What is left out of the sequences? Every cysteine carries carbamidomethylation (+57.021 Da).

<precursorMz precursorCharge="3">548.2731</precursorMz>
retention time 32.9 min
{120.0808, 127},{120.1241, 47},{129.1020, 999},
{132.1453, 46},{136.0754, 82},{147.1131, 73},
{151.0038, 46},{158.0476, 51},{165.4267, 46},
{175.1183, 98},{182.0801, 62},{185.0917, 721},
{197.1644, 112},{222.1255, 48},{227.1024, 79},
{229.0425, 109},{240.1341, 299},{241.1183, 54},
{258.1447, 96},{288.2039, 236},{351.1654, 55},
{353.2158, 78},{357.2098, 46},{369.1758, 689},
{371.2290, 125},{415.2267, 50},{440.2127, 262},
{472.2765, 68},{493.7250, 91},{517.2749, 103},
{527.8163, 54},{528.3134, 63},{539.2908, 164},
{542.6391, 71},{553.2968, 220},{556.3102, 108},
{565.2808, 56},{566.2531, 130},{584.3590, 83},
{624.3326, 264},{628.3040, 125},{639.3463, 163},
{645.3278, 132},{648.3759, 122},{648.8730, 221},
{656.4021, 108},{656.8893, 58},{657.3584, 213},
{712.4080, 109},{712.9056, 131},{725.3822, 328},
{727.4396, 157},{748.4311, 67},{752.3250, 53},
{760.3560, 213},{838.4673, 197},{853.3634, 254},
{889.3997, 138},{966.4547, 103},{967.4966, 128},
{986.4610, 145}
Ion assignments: 175.1183 y1, 288.2039 y2, 517.2749 y4, 645.3278 y5, 760.3560 y6, 889.3997 y7, 986.4610 y8, 493.7250 y8(2+), 556.3102 b5, 657.3584 b6, 628.3040 y5-17, 240.1341 b2-17, 120.0808 b2-18(2+), 539.2908 b5-17, 639.3463 b6-18, 528.3134 a5
Sequences that fit:
1. KQGIETPEDQNDLR (0.99)
Modified residues: none; Calculated monoisotopic mass: 1641.7958 Da; Error: +1.0 ppm; Explained intensity: 26%; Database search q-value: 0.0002; Protein: Splicing factor 1 (SF1, Q15637); Observed mass: 1641.797 Da

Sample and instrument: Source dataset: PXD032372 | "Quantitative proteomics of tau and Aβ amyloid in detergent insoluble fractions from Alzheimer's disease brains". Sample from Homo sapiens. Sample conditions: material: frontal cortex; clinical group: Alzheimer's disease. Protein cleavage by Lys-N. The instrument was Orbitrap Eclipse, and the fragmentation method was HCD.